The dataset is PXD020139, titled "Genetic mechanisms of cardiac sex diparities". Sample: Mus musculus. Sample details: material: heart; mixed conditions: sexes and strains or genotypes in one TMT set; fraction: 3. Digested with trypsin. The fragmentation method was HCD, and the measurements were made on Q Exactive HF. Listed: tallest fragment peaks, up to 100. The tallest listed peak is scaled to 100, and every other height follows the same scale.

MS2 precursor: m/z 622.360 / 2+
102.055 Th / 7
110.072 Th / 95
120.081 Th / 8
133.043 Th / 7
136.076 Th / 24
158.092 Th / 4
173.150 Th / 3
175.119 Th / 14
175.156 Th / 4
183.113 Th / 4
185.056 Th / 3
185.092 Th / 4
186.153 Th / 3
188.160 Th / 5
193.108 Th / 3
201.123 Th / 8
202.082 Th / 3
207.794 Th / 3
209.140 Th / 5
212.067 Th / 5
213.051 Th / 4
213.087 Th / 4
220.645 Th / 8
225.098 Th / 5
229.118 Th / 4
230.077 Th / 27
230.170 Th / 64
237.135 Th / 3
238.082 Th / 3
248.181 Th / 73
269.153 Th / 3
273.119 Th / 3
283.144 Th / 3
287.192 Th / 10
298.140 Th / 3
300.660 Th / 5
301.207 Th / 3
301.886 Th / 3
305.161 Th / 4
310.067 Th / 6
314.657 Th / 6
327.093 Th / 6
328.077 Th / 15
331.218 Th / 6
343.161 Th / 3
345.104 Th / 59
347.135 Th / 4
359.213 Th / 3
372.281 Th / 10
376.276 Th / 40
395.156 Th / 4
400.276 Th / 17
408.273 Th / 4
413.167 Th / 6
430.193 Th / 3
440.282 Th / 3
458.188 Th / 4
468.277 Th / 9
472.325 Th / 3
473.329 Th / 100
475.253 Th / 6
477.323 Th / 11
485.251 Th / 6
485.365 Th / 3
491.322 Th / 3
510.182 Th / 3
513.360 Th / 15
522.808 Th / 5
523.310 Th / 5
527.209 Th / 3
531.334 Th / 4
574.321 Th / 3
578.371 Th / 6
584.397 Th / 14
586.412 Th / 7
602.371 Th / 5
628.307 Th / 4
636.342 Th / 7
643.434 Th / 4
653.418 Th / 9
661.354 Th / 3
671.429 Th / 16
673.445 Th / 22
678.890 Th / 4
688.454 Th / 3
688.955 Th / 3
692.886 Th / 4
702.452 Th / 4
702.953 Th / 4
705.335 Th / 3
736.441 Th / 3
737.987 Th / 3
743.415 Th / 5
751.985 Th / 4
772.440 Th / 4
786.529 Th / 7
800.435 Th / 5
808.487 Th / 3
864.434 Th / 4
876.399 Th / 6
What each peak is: 376.276 -> y1 +K[TMT6plex]; 473.329 -> y2 +P; 586.412 -> y3 +L; 673.445 -> y4 +S; 786.529 -> y5 +I; 230.077 -> b2 +DN; 345.104 -> b3 +D; 458.188 -> b4 +L; 212.067 -> b2-H2O; 213.051 -> b2-NH3; 327.093 -> b3-H2O; 328.077 -> b3-NH3; 202.082 -> a2; 430.193 -> a4; 343.161 -> int NDL; 230.170 -> cleaved tag
Candidates:
  DNDLISLPK[TMT6plex] [99%]
Modified residues: a TMT 6/10/11-plex tag on K9; Molecular formula: C52[13C]4H95N12[15N]O18; Bond coverage: 7 of 8; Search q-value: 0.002; From protein: Ras suppressor protein 1 (Rsu1, Q01730); Precursor neutral mass: 1242.705 Da; Stretches of unproven order: D1-N2